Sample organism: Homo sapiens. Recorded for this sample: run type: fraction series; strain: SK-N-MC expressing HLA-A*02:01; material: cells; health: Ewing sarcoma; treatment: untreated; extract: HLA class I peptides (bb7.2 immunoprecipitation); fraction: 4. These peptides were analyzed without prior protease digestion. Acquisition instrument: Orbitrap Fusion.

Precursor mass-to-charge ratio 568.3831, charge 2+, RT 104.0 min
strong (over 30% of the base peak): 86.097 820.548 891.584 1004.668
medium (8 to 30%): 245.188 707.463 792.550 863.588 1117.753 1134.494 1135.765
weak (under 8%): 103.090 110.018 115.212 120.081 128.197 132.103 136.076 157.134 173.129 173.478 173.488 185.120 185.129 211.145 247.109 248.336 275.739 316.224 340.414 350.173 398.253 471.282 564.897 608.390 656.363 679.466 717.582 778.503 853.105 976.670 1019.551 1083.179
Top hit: GLARPLVLALL (confident)
Mods: none
Chemical formula: C54H98N14O12
Precursor error: +2.4 ppm
Explained intensity: 85%
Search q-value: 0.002
Taxon: Homo sapiens
Order not fixed by the main ion series: G1-R4, P5-L6
Fragment assignments: 86.097: immonium L/I | 132.103: y1 | 157.134: internal LA-28 | 185.129: internal LA | 211.145: internal PL | 245.188: y2 | 316.224: y3 | 398.253: b4 | 608.390: b6 | 679.466: a7 | 707.463: b7 | 792.550: a8 | 820.548: b8 | 863.588: a9 | 891.584: b9 | 976.670: a10 | 1004.668: b10 | 1135.765: parent